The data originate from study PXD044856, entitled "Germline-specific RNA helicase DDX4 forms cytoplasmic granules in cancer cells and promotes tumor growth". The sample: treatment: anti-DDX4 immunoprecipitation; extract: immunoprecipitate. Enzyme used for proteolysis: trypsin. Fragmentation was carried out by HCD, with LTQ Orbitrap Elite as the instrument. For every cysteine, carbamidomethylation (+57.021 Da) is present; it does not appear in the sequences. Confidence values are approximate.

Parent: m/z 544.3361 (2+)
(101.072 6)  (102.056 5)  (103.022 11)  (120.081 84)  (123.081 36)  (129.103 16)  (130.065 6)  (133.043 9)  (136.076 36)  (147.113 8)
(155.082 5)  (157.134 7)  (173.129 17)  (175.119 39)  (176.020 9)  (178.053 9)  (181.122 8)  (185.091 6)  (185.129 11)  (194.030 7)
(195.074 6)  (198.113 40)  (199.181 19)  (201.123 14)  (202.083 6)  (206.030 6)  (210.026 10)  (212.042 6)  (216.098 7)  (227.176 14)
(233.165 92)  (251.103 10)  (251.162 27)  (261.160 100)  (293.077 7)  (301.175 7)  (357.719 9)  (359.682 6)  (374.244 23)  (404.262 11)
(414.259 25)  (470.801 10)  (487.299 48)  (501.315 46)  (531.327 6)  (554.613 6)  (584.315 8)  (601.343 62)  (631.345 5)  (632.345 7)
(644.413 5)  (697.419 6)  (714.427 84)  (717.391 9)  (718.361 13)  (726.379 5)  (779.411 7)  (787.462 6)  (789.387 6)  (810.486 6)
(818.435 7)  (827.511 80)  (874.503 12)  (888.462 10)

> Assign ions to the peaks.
[(120.081, "imm(F)"), (175.119, "y1"), (185.091, "internal PS"), (199.181, "internal LI-CO"), (227.176, "internal LI"), (233.165, "a2"), (261.160, "b2"), (301.175, "y5 2+"), (357.719, "y6 2+"), (374.244, "b3"), (414.259, "y7 2+"), (470.801, "y8 2+"), (487.299, "y4"), (584.315, "y5-NH3"), (601.343, "y5"), (714.427, "y6"), (810.486, "y7-NH3"), (827.511, "y7")]

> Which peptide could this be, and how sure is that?
- FLILNPSKR, almost certain

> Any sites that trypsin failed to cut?
1 missed, following K8.